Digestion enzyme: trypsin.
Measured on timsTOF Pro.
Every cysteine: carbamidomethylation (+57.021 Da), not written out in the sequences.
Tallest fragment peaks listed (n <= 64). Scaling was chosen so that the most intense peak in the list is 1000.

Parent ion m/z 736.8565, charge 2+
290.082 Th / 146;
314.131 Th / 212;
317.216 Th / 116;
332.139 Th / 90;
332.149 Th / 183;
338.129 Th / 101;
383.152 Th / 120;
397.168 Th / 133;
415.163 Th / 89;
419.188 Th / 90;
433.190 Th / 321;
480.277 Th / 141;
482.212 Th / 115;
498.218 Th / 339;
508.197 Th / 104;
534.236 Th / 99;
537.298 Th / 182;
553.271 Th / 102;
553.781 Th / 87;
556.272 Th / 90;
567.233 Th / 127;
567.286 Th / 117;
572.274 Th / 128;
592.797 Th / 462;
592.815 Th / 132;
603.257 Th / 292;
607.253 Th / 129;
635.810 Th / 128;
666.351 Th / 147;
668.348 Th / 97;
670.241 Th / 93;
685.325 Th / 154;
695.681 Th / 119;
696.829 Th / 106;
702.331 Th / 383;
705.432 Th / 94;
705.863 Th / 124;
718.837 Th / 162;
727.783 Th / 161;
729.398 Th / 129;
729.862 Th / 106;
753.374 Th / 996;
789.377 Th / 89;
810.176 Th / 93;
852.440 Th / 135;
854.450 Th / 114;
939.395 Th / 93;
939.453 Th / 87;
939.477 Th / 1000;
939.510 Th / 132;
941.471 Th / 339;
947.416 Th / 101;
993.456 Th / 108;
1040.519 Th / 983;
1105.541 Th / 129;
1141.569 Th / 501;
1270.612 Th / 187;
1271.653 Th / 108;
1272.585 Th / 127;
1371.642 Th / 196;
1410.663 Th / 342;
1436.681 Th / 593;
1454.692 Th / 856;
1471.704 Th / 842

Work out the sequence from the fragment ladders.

The uncharged mass of the precursor at m/z 736.8565 (2+) is 1471.698 Da.

Reading the y ions from the C-terminus, with water plus a proton (19.018) as the start:
y? 317.216: +298.198 = an unresolved gap
y? 480.277: +163.061 = Y
y? 537.298: +57.021 = G
y? 666.351: +129.053 = E
y? 753.374: +87.023 = S
y? 852.440: +99.066 = V
y? 939.477: +87.037 = S
y? 1040.519: +101.042 = T
y? 1141.569: +101.050 = T
y? 1270.612: +129.043 = E
y? 1371.642: +101.030 = T
What is left from the last y ion to MH+: 101.06 = T

b series read N-terminus first; origin at a proton (1.007):
b? 332.149: +331.142 = an unresolved gap
b? 433.190: +101.041 = T
b? 534.236: +101.046 = T

These singly charged ions give only part of the sequence: TTETTSVSEGY(298.198 Da).

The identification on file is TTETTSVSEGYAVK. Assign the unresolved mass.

The gap of 298.198 is AVK, calculated 298.200.
The peptide's calculated mass is 1471.704 Da.

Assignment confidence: confident
Peak labels:
mz,ion
314.131,b3-H2O
317.216,y3
332.149,b3
433.190,b4
480.277,y4
534.236,b5
537.298,y5
603.257,b6-H2O
635.810,y12++
666.351,y6
702.331,b7-H2O
753.374,y7
852.440,y8
939.477,y9
1040.519,y10
1141.569,y11
1270.612,y12
1371.642,y13